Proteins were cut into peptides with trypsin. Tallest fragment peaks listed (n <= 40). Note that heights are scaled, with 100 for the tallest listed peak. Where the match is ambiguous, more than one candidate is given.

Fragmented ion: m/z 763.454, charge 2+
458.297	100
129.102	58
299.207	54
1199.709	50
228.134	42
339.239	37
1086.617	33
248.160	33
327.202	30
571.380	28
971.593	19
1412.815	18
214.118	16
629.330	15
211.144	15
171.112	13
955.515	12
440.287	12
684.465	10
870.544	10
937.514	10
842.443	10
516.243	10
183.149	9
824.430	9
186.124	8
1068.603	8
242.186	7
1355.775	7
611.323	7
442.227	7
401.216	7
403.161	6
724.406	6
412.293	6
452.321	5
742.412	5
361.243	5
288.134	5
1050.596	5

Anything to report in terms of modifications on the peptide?
No.

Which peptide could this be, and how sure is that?
IGGVLDTWLLPLKT 99%

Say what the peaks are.
171.112 [b2]; 183.149 [LP-CO internal]; 211.144 [LP internal]; 214.118 [GGV internal]; 228.134 [b3]; 242.186 [LK internal]; 248.160 [y2]; 288.134 [TW internal]; 299.207 [a4]; 327.202 [b4]; 339.239 [PLK internal]; 361.243 [y3]; 401.216 [TWL internal]; 403.161 [DTW internal]; 412.293 [a5]; 440.287 [b5]; 452.321 [LPLK internal]; 458.297 [y4]; 516.243 [LDTW internal]; 571.380 [y5]; 684.465 [y6]; 824.430 [b8-H2O]; 842.443 [b8]; 870.544 [y7]; 937.514 [b9-H2O]; 955.515 [b9]; 971.593 [y8]; 1050.596 [b10-H2O]; 1068.603 [b10]; 1086.617 [y9]; 1199.709 [y10]; 1412.815 [y13]

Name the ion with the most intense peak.
m/z 458.297 represents y4, namely the last 4 residues (PLKT), charge 1+.

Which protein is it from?
Carbonic anhydrase (cas1, C1L335), residues 116 to 129.

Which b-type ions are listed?
b2, b3, b4, b5, b8, b9 and b10.